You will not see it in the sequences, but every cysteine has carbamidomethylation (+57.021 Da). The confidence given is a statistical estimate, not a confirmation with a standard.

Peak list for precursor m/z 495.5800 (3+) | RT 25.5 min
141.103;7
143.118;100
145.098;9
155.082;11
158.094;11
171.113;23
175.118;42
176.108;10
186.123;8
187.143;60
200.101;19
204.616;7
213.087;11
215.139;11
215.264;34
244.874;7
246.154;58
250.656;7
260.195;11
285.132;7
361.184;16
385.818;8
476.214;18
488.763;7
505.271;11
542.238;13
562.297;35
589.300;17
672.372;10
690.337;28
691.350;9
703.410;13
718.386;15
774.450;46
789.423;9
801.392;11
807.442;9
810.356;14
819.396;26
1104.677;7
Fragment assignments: y1 +R = 175.118, y5 = 505.271, y6 +G = 562.297, y9 +GGL = 789.423, b2 +FH = 285.132, b5 +ADA = 542.238, b9 = 810.356, y1-NH3 = 158.094
Likeliest peptide: FHADAPGGGLGGSSVR
Probability correct: 0.90
Alternative assignments: -
Mods: none; Calculated monoisotopic mass: 1483.7168 Da; Intensity explained: 18%; Cleavages seen: 7 of 15; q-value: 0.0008; From protein: N-acetyltransferase Eis (eis, P9WFK7); Measured neutral mass: 1483.718 Da

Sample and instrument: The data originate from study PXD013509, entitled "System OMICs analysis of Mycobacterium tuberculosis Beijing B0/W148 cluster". Derived from Mycobacterium tuberculosis. Cells grown statically in Middlebrook 7H9 with OADC, bead-beating lysis, SDS/DTT, 1D SDS-PAGE, in-gel trypsin digestion (fractionated or total load), C18 cleanup; nano-LC C18 with Q Exactive HF, data-dependent top-25 HCD. Sample conditions: material: cells; medium: Middlebrook 7H9 with OADC; extract: whole-cell lysate, in-gel trypsin digest. The peptides come from proteins digested with trypsin.